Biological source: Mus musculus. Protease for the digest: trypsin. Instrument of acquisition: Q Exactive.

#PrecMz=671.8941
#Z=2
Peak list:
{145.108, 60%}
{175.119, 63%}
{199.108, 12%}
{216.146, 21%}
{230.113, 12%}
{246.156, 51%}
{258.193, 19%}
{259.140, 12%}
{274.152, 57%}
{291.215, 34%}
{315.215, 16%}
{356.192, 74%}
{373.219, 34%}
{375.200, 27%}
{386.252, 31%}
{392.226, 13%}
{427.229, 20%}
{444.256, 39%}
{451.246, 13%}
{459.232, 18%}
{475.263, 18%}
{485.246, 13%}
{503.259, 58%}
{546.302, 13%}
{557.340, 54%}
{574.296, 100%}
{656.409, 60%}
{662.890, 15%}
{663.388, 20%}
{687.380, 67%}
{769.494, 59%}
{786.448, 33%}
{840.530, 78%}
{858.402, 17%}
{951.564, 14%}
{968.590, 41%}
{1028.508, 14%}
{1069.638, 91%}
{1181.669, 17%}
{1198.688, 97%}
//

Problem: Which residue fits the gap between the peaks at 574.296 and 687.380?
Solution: The residue mass of leucine or isoleucine (L/I) is 113.084, which matches the gap of 113.084.

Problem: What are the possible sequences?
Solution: (itraq4)-ETQALVLAPTR (prob. 99%)

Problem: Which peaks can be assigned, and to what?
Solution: 145.108 = intact tag; 175.119 = y1; 199.108 = int PT; 230.113 = int TQ; 246.156 = a1; 259.140 = y2-NH3; 274.152 = b1; 356.192 = y3-NH3; 373.219 = y3; 375.200 = b2; 427.229 = y4-NH3; 444.256 = y4; 475.263 = a3; 485.246 = b3-H2O; 503.259 = b3; 546.302 = a4; 557.340 = y5; 574.296 = b4; 656.409 = y6; 662.890 = precursor-H2O^2+; 663.388 = precursor-H2O^2+ iso1; 687.380 = b5; 769.494 = y7; 786.448 = b6; 840.530 = y8; 951.564 = y9-NH3; 968.590 = y9; 1069.638 = y10

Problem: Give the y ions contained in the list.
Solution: y1, y3, y4, y5, y6, y7, y8, y9 and y10.

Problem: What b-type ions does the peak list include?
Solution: b1, b2, b3, b4, b5 and b6.